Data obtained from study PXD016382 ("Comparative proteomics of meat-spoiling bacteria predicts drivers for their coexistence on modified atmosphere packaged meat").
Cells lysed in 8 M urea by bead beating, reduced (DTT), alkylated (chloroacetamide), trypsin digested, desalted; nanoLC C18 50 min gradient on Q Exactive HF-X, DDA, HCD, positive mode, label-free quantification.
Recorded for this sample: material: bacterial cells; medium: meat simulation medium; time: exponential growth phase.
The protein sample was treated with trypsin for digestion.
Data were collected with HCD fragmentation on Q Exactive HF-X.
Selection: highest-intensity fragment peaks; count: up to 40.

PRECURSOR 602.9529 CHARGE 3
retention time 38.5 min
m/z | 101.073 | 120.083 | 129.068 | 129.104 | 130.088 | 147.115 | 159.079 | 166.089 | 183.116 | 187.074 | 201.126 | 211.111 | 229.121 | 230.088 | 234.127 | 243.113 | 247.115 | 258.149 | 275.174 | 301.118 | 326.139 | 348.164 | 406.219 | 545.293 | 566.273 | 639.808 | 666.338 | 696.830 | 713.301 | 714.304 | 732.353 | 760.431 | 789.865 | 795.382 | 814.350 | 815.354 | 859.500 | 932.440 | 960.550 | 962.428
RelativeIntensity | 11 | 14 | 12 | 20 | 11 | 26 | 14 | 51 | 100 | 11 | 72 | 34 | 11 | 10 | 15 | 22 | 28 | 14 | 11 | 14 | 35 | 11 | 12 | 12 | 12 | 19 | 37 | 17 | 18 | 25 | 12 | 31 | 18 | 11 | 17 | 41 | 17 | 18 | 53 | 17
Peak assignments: y1 147.115, y2 275.174, y3 406.219, y5 666.338, y6 795.382, y7 932.440, y9 2+ 566.273, y10 2+ 639.808, y11 2+ 696.830, y12 2+ 732.353, y13 2+ 789.865, b2 229.121, y1-H2O 129.104, y1-NH3 130.088, y2-NH3 258.149, b2-H2O 211.111, b3-H2O 326.139, a2 201.126, DA-CO internal 159.079, DA internal 187.074, DAN internal 301.118, imm. Q 101.073, imm. F 120.083
Matches:
* EVDANFAQHEPYMQK	almost certain, 99%
Matched intensity: 49%
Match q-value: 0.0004
Protein: Putative D-methionine-binding lipoprotein MetQ (BTBSAS_10049, A0A1D2LW49)
Location: 83-97
Species: Brochothrix thermosphacta
Probable second peptide in the scan: VM(+15.99)TVGDTQLVK/2 at m/z 603.83, with b2 247.115, b3 348.164, y7 760.431, y8 859.500, y9 960.550